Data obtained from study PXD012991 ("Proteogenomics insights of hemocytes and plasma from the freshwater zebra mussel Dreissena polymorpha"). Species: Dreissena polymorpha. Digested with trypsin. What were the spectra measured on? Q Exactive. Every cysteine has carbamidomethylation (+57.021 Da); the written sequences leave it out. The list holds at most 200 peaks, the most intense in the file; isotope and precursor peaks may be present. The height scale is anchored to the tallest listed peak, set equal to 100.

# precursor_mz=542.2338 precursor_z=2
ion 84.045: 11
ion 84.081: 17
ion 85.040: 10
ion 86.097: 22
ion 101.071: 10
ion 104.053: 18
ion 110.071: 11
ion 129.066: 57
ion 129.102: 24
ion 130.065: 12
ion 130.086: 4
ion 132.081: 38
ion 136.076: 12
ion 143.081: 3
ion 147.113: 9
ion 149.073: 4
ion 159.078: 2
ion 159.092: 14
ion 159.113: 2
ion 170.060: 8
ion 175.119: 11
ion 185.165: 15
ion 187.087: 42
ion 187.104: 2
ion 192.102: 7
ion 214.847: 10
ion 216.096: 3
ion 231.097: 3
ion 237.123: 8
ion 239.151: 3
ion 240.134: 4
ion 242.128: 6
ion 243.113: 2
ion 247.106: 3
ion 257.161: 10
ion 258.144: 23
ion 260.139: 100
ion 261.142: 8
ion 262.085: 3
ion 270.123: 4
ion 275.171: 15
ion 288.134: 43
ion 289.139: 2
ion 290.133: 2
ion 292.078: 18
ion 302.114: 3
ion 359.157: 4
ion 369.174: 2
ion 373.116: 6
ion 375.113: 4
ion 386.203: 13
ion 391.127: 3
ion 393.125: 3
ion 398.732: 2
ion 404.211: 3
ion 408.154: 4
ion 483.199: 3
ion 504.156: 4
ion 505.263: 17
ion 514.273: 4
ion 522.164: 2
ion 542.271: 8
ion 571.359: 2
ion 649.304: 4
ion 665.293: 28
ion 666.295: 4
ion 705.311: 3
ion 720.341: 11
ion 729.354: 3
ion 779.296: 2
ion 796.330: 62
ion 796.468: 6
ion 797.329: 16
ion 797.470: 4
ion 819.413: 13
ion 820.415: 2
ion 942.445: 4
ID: TWMCTEQK
Certainty: firm
PTMs: only the fixed ones; Chemical formula: C45H70N12O15S2; Backbone bonds with an ion: 6 of 7; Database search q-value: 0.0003; Precursor neutral mass: 1082.453 Da
Identified fragments: 84.05 -> immonium E-H2O, 84.08 -> immonium K-NH3, 101.07 -> immonium Q, 104.05 -> immonium M, 129.10 -> y(1)-H2O, 130.09 -> y(1)-NH3, 147.11 -> y(1), 159.09 -> immonium W, 231.10 -> internal TE, 257.16 -> y(2)-H2O, 258.14 -> y(2)-NH3, 260.14 -> a(2), 261.14 -> a(2) isotope, 262.09 -> internal CT, 270.12 -> b(2)-H2O, 275.17 -> y(2), 288.13 -> b(2), 289.14 -> b(2) isotope, 292.08 -> internal MC, 359.16 -> internal TEQ, 373.12 -> internal CTE-H2O, 375.11 -> internal MCT-H2O, 386.20 -> y(3)-H2O, 391.13 -> internal CTE, 393.13 -> internal MCT, 404.21 -> y(3), 483.20 -> y(7)-NH3²⁺, 505.26 -> y(4), 522.16 -> internal MCTE, 665.29 -> y(5), 666.30 -> y(5) isotope, 779.30 -> y(6)-NH3, 796.33 -> y(6), 797.33 -> y(6) isotope